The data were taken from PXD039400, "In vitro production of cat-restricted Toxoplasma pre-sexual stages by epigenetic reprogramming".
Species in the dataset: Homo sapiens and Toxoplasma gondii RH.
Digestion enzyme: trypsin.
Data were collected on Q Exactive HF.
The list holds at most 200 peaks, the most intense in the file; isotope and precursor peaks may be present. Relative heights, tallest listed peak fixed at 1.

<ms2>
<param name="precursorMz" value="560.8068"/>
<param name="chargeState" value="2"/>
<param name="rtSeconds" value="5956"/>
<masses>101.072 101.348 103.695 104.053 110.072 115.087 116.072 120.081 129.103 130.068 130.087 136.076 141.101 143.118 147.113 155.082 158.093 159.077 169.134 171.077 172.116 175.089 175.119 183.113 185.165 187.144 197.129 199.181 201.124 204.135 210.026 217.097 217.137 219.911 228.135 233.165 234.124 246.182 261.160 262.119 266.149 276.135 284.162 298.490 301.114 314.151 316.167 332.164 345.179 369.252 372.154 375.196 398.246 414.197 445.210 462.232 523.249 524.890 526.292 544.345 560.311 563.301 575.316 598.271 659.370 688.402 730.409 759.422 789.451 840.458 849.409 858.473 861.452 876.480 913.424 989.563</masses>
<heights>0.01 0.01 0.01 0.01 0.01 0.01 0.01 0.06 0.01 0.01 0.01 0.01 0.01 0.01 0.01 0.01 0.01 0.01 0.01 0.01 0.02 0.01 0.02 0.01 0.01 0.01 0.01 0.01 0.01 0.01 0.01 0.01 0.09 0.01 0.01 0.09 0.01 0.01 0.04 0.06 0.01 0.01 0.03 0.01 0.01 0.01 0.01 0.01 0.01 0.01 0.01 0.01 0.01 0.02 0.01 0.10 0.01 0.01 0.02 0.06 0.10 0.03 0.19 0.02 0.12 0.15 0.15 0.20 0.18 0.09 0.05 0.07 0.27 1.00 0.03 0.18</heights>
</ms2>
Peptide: MLSTLLSAER, confident
Elemental formula: C47H85N13O16S | Monoisotopic mass: 1119.5958 Da | Error: +2.9 ppm | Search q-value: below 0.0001 | Protein match: Duplicated carbonic anhydrase (BN1205_053880, B9Q161) | Residues whose order the peaks leave open: A8-E9
Peak identities: 104.053 is Imm-M, 158.093 is y1-NH3+, 159.077 is internal-SA, 175.119 is y1+, 183.113 is internal-LS-H2O, 201.124 is internal-LS, 217.137 is a2+, 314.151 is b3-H2O+, 332.164 is b3+, 375.196 is y3+, 445.210 is y4-NH3+, 462.232 is y4+, 575.316 is y5+, 688.402 is y6+, 789.451 is y7+, 858.473 is y8-H2O+, 876.480 is y8+, 989.563 is y9+